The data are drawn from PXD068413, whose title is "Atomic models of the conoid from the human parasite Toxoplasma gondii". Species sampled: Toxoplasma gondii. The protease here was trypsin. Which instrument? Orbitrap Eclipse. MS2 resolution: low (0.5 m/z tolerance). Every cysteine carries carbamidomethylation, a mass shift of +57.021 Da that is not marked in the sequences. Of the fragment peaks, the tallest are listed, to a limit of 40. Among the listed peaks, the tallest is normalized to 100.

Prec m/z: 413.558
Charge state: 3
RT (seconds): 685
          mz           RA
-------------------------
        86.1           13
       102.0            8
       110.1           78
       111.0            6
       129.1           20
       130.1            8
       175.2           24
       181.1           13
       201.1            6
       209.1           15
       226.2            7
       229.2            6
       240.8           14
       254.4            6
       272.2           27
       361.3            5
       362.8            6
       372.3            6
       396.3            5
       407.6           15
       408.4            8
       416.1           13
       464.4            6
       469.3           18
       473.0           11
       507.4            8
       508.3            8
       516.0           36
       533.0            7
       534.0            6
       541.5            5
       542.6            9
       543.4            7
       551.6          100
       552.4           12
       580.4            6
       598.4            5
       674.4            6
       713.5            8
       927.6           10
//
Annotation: 175.2 y1; 674.4 y5; 516.0 y8 2+; 551.6 y9 2+; 209.1 b2; 533.0 b9 2+; 181.1 a2; 416.1 y3 or y6 2+; 86.1 Imm-L/I; 110.1 Imm-H
Rank 1: HAAEREELKR
How sure: 99%
PTMs: none | Formula: C51H87N19O17 | Monoisotopic mass: 1237.6527 Da | Explained intensity: 53% | Backbone bonds with an ion: 4 of 9 | Organism: Toxoplasma gondii | Neutral mass: 1237.652 Da | Order not shown by the fragments: A3-R5, E6-K9